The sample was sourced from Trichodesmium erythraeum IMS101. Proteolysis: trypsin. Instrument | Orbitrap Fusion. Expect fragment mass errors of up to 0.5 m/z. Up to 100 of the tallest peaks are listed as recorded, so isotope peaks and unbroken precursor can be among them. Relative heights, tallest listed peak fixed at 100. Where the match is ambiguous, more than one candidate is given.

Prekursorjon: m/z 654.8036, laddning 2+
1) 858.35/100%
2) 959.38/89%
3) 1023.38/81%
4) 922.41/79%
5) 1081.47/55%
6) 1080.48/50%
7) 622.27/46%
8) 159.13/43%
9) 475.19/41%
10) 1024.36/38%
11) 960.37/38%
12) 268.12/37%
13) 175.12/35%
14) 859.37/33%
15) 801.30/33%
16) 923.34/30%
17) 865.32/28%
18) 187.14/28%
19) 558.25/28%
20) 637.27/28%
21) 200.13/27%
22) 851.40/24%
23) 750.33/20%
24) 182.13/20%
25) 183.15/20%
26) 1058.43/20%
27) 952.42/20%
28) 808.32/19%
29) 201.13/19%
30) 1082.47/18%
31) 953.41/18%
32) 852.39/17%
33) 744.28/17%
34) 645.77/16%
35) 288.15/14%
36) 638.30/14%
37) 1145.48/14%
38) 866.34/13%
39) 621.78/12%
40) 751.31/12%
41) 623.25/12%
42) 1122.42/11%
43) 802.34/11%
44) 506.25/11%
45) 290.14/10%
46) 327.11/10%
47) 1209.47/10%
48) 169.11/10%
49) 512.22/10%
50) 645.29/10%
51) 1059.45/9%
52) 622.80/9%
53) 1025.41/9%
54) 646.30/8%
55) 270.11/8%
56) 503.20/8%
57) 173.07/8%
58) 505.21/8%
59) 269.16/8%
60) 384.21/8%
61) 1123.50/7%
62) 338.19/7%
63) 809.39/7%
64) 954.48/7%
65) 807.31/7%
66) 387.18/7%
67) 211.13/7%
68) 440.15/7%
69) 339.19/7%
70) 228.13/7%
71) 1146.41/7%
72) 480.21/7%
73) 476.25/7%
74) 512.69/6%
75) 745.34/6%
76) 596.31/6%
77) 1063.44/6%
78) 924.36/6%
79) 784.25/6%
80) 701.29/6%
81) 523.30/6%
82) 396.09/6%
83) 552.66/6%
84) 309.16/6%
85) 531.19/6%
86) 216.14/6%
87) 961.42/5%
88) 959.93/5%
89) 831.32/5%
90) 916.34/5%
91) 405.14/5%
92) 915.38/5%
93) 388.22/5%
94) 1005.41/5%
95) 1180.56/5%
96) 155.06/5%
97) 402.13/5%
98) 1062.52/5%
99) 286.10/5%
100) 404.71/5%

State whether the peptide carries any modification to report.
Yes. Reportable: oxidation on M8.

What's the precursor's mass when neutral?
Evaluating 2 × (m/z − 1.00728) gives 1307.593 Da.

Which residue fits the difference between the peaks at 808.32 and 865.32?
The separation is 57.00, consistent with glycine (G) at residue mass 57.02.

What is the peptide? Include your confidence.
VSVTGGWM[+15.9949]GQDR
Assignment confidence: 99%

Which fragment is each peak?
| m/z | ion |
|---|---|
| 1023.38 | y9 |
| 922.41 | y8 |
| 622.27 | y5 |
| 475.19 | y4 |
| 1024.36 | y9 iso1 |
| 268.12 | b3-18 |
| 175.12 | y1 |
| 923.34 | y8 iso1 |
| 865.32 | y7 |
| 187.14 | b2 |
| 808.32 | y6 |
| 645.77 | parent-18(2+) |
| 866.34 | y7 iso1 |
| 1122.42 | y10 |
| 290.14 | y2 |
| 1209.47 | y11 |
| 169.11 | b2-18 |
| 512.22 | y9(2+) |
| 1123.50 | y10 iso1 |
| 809.39 | y6 iso1 |
| 387.18 | b4 |
| 476.25 | y4 iso1 |
| 1005.41 | y9-18 |
| 286.10 | b3 |
| 404.71 | y6(2+) |

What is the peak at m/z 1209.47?
m/z: 1209.47 | Ion: y11 | Description: the last 11 residues (SVTGGWMGQDR), charge 1+